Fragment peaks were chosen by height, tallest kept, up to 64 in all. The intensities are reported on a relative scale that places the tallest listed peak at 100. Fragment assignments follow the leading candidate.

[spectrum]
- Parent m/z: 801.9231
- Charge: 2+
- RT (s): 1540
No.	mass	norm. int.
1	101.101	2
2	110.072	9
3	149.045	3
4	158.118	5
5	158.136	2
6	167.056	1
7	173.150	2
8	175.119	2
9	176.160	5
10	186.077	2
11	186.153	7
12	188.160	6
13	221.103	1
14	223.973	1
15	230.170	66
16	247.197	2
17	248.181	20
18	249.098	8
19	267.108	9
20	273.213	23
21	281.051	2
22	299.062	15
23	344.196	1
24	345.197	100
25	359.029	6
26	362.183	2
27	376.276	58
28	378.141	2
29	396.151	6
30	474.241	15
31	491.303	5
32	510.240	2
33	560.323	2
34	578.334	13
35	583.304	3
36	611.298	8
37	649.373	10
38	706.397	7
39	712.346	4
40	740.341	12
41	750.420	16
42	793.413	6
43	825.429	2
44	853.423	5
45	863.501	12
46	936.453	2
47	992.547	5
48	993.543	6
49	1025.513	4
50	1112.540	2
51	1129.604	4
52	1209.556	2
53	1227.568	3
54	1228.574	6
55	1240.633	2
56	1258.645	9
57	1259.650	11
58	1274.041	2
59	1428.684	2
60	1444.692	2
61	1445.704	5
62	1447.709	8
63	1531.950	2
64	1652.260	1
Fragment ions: 345.20 -> b1, 230.17 -> whole tag, 376.28 -> y1, 750.42 -> y5, 474.24 -> b2, 578.33 -> y3, 863.50 -> y6, 740.34 -> b4, 1259.65 -> y9 isotope, 649.37 -> y4, 267.11 -> internal-EH, 110.07 -> immonium H, 1258.65 -> y9, 249.10 -> internal-EH-H2O, 611.30 -> b3, 993.54 -> y7 isotope, 793.41 -> precursor-NH3++, 396.15 -> internal-EHE, 491.30 -> y2, 992.55 -> y7, 853.42 -> b5, 712.35 -> a4, 1025.51 -> b7, 1129.60 -> y8, 1227.57 -> b9, 583.30 -> a3, 1209.56 -> b9-H2O, 936.45 -> b6-H2O, 1240.63 -> y9-H2O, 825.43 -> a5, 1112.54 -> b8, 378.14 -> internal-EHE-H2O, 560.32 -> y3-H2O
Top hit: (tmt)-N(deam)EHELTASDK(tmt) (confidence 0.99)
Modified residues: a TMT 6/10/11-plex tag on the N-terminus, deamidation on N1 and a TMT 6/10/11-plex tag on K10 | Formula: C62[13C]8H113N15[15N]2O25 | Calculated monoisotopic mass: 1601.8303 Da | Intensity explained: 74% | Bonds covered: 9 of 9 | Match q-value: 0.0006 | Protein: Titin (Ttn, A2ASS6) | Residues: 6348-6357 | Protein's organism: Mus musculus | Neutral mass: 1601.832 Da | Stretches of unproven order: none

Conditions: Organism of origin: Mus musculus. Experimental condition: strain: C57BL/6 background; material: tibialis anterior muscle; health: mixed: healthy and Duchenne muscular dystrophy models; time: 80 weeks of age; multiplexed genotypes: wild type, mdx, mdx52 (3 mice each); fraction: IEF fraction 26. Peptides were produced with trypsin as the protease. Fragmentation: HCD; instrument: Q Exactive.